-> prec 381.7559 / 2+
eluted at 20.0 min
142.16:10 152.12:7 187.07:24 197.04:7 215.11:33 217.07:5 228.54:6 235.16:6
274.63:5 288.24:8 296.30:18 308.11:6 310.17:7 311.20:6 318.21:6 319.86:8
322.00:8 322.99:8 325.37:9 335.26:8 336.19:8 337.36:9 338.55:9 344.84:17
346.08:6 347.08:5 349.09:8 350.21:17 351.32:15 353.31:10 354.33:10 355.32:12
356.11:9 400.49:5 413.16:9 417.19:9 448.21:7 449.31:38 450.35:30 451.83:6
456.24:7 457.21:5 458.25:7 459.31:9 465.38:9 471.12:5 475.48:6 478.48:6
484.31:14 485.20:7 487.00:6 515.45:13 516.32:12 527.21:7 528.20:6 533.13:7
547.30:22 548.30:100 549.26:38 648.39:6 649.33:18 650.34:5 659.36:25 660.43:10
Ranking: {"LTVVAQK[Label:2H(4)]": "99%"}
Calculated monoisotopic mass: 761.4949 Da
Precursor mass error: +3.1 ppm
Explained intensity: 41%
Protein: Stalled ribosome sensor GCN1 (GCN1, Q92616)
Protein positions: 353-359
Species: Homo sapiens
Observed mass: 761.497 Da
Matched peaks:
a2 187.07
b2-H2O 197.04
b2 215.11
y5++ 274.63
y6++ 325.37
y3 350.21
b4 413.16
y4 449.31
b5 484.31
y5 548.30
y5 isotope 549.26
y6 649.33
y6 isotope 650.34

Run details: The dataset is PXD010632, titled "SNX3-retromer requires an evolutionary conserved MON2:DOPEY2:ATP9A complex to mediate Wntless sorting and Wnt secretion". The sample comes from Homo sapiens. Sample details: strain: RPE-1; material: cell lysate; extract: GFP nanotrap immunoprecipitation; silac channels: GFP (light), GFP-SNX3 (medium), GFP-SNX12 (heavy). The proteins had been digested by trypsin. Instrument used: LTQ Orbitrap Velos. Fragmentation used: CID. Fragment m/z values are accurate only to about 0.5.